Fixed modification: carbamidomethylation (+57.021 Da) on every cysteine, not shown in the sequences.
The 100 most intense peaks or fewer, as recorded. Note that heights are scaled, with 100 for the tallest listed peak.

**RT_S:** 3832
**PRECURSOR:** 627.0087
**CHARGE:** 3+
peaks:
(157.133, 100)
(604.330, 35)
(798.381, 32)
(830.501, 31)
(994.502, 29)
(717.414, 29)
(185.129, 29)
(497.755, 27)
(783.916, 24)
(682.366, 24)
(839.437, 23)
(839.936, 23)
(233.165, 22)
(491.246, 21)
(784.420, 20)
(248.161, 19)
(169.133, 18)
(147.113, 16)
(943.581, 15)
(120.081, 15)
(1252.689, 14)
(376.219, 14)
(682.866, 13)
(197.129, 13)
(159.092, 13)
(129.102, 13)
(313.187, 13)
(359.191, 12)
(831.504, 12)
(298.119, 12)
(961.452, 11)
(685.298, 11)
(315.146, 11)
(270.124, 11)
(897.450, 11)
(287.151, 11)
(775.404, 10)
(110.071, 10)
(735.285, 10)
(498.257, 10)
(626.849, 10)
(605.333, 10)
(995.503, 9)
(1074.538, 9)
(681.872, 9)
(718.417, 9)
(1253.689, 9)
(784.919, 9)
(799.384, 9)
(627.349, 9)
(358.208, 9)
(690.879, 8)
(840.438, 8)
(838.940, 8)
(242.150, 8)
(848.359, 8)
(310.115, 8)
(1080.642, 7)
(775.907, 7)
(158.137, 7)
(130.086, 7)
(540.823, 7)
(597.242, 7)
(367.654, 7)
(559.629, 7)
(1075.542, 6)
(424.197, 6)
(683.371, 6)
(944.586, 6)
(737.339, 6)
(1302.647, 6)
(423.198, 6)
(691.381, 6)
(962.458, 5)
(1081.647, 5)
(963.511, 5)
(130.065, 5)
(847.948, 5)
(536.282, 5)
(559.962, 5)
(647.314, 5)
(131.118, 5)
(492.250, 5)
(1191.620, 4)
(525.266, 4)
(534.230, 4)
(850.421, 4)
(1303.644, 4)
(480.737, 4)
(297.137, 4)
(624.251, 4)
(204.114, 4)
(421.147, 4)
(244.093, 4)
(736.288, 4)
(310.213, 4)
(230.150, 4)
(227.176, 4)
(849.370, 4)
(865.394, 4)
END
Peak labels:
- a2, 157.133
- y5, 604.330
- y7, 830.501
- y6, 717.414
- b2, 185.129
- y13²⁺, 783.916
- y12-NH3²⁺, 682.366
- y14-NH3²⁺, 839.437
- y14-NH3²⁺+i, 839.936
- y4, 491.246
- y13²⁺+i, 784.420
- y2, 248.161
- y1, 147.113
- y8, 943.581
- y11, 1252.689
- y3, 376.219
- y12-NH3²⁺+i, 682.866
- immonium W, 159.092
- y1-H2O, 129.102
- b3, 313.187
- y3-NH3, 359.191
- y7+i, 831.504
- int QW, 315.146
- int QW-CO, 287.151
- y13-NH3²⁺, 775.404
- immonium H, 110.071
- y5+i, 605.333
- y12-H2O²⁺, 681.872
- y6+i, 718.417
- y11+i, 1253.689
- y13²⁺+2i, 784.919
- y3-H2O, 358.208
- y12²⁺, 690.879
- y14-NH3²⁺+2i, 840.438
- y14-H2O²⁺, 838.940
- int LQ, 242.150
- int GDH, 310.115
- y9, 1080.642
- y13-NH3²⁺+i, 775.907
- a2+i, 158.137
- y1-NH3, 130.086
- y9²⁺, 540.823
- y12-NH3²⁺+2i, 683.371
- y8+i, 944.586
- int GDHL, 423.198
- y12²⁺+i, 691.381
- y9+i, 1081.647
- y14²⁺, 847.948
- y4+i, 492.250
- b9²⁺, 525.266
- int DQ, 244.093
- y2-H2O, 230.150
- int LL, 227.176
Top candidate: ALQWQGDHLLILDQTK
Match confidence: 0.99
Mass error: +2.3 ppm | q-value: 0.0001 | Observed mass: 1878.004 Da | Residues whose order the peaks leave open: A1-L2, G6-D7
Further peaks fit a co-eluting peptide: FIPVLCGSSFK (2+, m/z 627.83): y6 685.298, y7 798.381, y8 897.450, y9 994.502

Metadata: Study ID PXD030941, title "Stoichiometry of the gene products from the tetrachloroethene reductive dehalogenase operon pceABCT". Sample species: Dehalobacter restrictus. The enzyme used for digestion was trypsin. Fragmentation: HCD; instrument: Orbitrap Exploris 480.